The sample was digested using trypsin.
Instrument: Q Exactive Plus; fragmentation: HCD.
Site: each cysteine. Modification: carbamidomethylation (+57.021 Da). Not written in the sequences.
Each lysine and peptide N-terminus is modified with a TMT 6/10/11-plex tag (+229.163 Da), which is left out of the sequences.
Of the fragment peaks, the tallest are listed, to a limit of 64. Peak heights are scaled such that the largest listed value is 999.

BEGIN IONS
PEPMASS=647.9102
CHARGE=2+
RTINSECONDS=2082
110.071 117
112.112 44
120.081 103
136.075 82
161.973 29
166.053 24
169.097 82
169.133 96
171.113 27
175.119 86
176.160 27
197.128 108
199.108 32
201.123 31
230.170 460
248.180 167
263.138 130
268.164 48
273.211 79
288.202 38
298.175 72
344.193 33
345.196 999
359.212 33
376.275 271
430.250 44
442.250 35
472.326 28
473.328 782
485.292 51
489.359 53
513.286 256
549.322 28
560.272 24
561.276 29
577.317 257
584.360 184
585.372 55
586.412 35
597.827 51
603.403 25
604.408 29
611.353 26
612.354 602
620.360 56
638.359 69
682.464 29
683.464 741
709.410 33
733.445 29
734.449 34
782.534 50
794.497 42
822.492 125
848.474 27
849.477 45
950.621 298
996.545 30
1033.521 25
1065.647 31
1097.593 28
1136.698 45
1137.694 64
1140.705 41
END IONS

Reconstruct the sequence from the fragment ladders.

At charge 2+, a precursor m/z of 647.9102 gives a neutral mass of 1293.806 Da.

y ions: C-terminus first, starting mass water plus a proton (19.018):
y1 376.275: +357.257 = K(+229.16)
y2 473.328: +97.053 = P
y3 586.412: +113.084 = L/I
y4 683.464: +97.052 = P
y5 782.534: +99.070 = V
y7 950.621: +168.087 = tentatively A + P, order unknown
Going from the last y ion to the whole peptide (MH+): 344.19 = D with the terminal +229.16

b series, N-terminal residue first, counted from a proton (1.007):
b1 345.196: +344.189 = D with the terminal +229.16
b2 442.250: +97.054 = P
b3 513.286: +71.036 = A
b4 612.354: +99.068 = V
b5 709.410: +97.056 = P
b6 822.492: +113.082 = L/I
Whole peptide (MH+, less water) minus the last b ion: 454.31 = tentatively K(+229.16) + P, order unknown

So the match is DPAVPLPK, and its mass works out to 1293.806 Da. Caveat: nothing in these steps tells L from I.

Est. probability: 99%
Peak annotations:
y1	376.275
y2	473.328
y3	586.412
y4	683.464
y5	782.534
y7	950.621
b1	345.196
b2	442.250
b3	513.286
b4	612.354
b5	709.410
b6	822.492
a3	485.292
a4	584.360
a6	794.497
int. PA	169.097
int. VP-28	169.133
int. AV	171.113
int. VP	197.128
int. PAV	268.164
intact tag	230.170